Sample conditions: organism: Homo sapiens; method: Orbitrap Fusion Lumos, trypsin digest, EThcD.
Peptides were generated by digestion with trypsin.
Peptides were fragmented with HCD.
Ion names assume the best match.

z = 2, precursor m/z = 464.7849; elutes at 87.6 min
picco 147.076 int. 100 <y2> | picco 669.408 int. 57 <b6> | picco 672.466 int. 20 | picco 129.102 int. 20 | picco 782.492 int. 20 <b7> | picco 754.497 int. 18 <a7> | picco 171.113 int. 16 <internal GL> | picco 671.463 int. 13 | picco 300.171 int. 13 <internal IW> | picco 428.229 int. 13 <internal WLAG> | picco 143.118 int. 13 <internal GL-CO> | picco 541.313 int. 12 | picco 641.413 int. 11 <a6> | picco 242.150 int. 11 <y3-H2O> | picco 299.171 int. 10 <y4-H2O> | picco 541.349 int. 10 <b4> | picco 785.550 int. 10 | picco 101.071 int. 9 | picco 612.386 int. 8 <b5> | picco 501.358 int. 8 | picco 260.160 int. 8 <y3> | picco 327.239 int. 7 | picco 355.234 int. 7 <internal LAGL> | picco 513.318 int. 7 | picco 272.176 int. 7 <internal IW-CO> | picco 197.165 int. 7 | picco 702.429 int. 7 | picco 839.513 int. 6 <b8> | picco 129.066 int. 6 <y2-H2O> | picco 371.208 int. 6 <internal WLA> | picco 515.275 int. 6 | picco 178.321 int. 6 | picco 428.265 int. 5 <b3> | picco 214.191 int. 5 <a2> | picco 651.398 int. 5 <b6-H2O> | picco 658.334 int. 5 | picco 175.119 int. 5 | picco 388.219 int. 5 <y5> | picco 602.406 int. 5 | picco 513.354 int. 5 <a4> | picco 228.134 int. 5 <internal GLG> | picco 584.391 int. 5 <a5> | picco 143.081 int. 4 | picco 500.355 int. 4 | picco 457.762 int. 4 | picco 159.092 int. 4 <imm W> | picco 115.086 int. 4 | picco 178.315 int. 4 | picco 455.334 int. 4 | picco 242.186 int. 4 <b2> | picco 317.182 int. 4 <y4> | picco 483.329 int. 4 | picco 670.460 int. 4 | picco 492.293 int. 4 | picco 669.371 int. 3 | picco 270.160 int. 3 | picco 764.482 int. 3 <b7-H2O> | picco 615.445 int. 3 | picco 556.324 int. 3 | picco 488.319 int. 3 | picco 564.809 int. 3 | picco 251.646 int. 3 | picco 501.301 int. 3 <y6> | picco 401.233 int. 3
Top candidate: KIWLAGLGA (confidence 0.99)
Modifications: none
Chemical formula: C45H73N11O10
Theoretical neutral mass: 927.5542 Da
Mass error: +1.1 ppm
Share of listed intensity explained: 65%
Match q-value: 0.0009
Specificity: one end was not made by the enzyme
Order not shown by the fragments: K1-I2